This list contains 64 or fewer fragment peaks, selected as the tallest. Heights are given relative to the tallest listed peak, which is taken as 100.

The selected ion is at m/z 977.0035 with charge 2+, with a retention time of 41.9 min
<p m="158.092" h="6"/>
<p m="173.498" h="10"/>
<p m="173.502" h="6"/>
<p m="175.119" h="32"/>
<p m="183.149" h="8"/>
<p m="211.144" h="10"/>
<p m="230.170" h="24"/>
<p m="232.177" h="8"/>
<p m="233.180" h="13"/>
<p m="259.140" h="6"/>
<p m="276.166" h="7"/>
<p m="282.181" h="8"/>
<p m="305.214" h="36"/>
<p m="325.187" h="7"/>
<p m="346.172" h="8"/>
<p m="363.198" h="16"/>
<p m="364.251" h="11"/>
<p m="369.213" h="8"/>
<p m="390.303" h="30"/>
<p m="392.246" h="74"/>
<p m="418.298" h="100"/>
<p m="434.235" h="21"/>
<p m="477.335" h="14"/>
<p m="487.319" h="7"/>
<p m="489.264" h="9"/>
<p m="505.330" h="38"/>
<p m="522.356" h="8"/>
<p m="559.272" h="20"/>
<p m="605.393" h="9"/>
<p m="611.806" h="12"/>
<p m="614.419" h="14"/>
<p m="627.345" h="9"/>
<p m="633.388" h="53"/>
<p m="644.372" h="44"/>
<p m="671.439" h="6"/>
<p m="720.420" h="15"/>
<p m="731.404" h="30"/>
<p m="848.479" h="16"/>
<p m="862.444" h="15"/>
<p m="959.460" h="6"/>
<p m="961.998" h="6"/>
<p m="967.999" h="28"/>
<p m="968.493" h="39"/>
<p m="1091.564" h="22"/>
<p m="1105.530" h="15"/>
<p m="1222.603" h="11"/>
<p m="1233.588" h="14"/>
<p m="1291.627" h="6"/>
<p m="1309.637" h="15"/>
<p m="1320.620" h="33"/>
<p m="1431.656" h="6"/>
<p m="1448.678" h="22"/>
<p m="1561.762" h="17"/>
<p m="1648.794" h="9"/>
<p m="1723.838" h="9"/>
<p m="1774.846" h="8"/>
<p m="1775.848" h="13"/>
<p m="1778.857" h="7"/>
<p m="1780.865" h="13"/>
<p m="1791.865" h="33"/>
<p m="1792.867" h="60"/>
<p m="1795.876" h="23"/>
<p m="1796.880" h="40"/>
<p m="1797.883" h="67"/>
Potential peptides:
1) [TMTpro]-SLQSQENMSPLASTR: 99%
Modifications: a TMTpro tag on the N-terminus; Precursor error: -1.7 ppm; Bonds covered: 12 of 14; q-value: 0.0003; Protein match: Endonuclease domain containing 1 (Endod1, D3ZIP8); Residues: 294-308; Measured neutral mass: 1951.992 Da
Peaks accounted for: [(158.092, "y1-NH3+"), (175.119, "y1+"), (183.149, "int(PL-CO)"), (211.144, "int(PL)"), (259.140, "y2-NH3+"), (276.166, "y2+"), (282.181, "int(PLA)"), (305.214, "intact tag"), (346.172, "y3-NH3+"), (363.198, "y3+"), (364.251, "a1+"), (369.213, "int(SPLA)"), (392.246, "b1+"), (434.235, "y4+"), (477.335, "a2+"), (487.319, "b2-H2O+"), (505.330, "b2+"), (605.393, "a3+"), (627.345, "y6-NH3+"), (633.388, "b3+"), (644.372, "y6+"), (720.420, "b4+"), (731.404, "y7+"), (848.479, "b5+"), (862.444, "y8+"), (959.460, "y9-NH3+"), (967.999, "precursor-H2O++"), (968.493, "precursor-NH3++"), (1091.564, "b7+"), (1105.530, "y10+"), (1222.603, "b8+"), (1233.588, "y11+"), (1291.627, "b9-H2O+"), (1309.637, "b9+"), (1320.620, "y12+"), (1431.656, "y13-NH3+"), (1448.678, "y13+"), (1561.762, "y14+")]

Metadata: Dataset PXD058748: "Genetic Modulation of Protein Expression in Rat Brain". The sample originates from Rattus norvegicus. Proteins were subjected to digestion with trypsin. Fragmentation by HCD; spectra measured on Orbitrap Fusion.